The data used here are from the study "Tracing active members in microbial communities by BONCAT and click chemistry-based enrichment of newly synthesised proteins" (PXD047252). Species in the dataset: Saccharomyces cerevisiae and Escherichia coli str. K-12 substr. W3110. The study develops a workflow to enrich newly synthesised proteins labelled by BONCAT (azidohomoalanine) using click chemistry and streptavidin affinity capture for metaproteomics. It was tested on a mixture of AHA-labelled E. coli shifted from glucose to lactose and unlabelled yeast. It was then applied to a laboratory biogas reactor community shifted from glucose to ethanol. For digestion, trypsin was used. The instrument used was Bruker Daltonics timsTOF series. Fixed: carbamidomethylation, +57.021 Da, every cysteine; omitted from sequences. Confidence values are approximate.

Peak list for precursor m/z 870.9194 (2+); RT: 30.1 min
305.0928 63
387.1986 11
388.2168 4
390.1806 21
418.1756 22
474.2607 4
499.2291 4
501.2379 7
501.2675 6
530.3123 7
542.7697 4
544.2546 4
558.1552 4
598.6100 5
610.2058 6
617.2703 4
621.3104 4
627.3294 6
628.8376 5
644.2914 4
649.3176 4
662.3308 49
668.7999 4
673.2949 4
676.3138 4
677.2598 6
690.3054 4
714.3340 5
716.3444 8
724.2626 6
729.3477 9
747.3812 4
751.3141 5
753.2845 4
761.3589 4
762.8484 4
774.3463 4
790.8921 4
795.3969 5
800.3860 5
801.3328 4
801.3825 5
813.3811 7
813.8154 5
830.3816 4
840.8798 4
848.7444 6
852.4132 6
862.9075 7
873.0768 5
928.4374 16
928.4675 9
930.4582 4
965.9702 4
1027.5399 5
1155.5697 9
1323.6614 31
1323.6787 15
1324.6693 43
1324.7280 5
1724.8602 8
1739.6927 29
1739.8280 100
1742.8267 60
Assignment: SCGLPAGAVQAIDNPDR, 0.99
Theoretical neutral mass: 1739.8261 Da
Error: -1.1 ppm
Share of listed intensity explained: 43%
Cleavages seen: 10 of 16
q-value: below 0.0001
From protein: Gamma-glutamyl phosphate reductase (proA, Q8X7N4)
Species: Escherichia coli
Precursor neutral mass: 1739.824 Da
Order not fixed by the main ion series: S1-C2, P5-A6, G7-A8, I12-D13, P15-R17
Peak labels: 305.0928 -> b3, 387.1986 -> y3, 390.1806 -> a4, 418.1756 -> b4, 501.2379 -> y4, 662.3308 -> y13++, 714.3340 -> b8, 729.3477 -> y6, 747.3812 -> y15++, 795.3969 -> b9-H2O, 800.3860 -> y7, 801.3825 -> y7 M+1, 813.3811 -> b9, 928.4374 -> y8, 1155.5697 -> y11, 1323.6614 -> y13, 1324.6693 -> y13 M+1